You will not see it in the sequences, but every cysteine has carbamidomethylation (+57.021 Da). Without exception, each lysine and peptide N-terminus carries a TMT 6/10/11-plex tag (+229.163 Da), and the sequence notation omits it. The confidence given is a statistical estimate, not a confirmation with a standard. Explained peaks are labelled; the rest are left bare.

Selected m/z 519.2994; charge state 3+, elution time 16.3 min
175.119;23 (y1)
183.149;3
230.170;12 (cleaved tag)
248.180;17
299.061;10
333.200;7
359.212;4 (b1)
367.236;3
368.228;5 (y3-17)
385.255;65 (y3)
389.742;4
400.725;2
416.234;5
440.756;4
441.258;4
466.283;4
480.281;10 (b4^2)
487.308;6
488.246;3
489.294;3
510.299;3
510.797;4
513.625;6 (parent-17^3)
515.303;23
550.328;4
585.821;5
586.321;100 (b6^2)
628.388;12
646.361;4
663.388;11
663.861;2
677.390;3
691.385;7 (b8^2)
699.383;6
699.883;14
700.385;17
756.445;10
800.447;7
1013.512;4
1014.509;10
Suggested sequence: EENKPDPLR
Estimated confidence: 99%
PTMs: only the fixed ones | Calculated monoisotopic mass: 1554.8772 Da | Precursor mass error: -0.5 ppm | Intensity explained: 52% | Bond coverage: 4 of 8 | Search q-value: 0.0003 | Order not fixed by the main ion series: E2-K4, P5-D6, P7-L8

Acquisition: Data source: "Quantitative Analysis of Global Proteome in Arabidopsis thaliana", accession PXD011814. Taxon: Arabidopsis thaliana. Sample conditions: material: seedling. Proteins were cut into peptides with trypsin. The spectra come from Q Exactive, and fragmentation was by HCD.